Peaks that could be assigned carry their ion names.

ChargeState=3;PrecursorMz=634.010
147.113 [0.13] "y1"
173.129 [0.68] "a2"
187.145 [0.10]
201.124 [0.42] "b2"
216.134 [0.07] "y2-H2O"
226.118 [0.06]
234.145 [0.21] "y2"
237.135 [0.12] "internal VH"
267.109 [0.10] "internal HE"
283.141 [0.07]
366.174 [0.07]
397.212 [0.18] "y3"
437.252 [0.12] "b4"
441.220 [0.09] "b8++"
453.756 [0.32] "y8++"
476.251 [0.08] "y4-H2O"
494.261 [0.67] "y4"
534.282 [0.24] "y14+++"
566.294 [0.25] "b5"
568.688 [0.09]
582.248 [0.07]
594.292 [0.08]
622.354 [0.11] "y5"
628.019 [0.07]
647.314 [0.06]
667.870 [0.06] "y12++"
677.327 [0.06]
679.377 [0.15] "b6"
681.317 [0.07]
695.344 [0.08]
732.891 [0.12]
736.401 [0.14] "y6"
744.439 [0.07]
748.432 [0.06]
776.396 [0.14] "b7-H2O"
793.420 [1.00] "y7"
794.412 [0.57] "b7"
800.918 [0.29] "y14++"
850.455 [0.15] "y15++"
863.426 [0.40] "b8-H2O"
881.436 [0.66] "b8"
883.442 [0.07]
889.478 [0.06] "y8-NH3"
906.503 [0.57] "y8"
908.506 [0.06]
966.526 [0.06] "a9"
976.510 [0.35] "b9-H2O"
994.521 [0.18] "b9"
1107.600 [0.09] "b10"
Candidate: SIVHEIDSILGNKPYSK, probability 99%
Modified residues: none
Calculated mass: 1899.0102 Da
Bonds covered: 15 of 16
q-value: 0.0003
Measured neutral mass: 1899.008 Da
Cleavage: one end was not made by the enzyme
Residues whose order the peaks leave open: S1-I2

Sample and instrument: The biological source of the sample is Mus musculus. Conditions of this sample: material: brain. Protease for the digest: trypsin. Recorded on Q Exactive.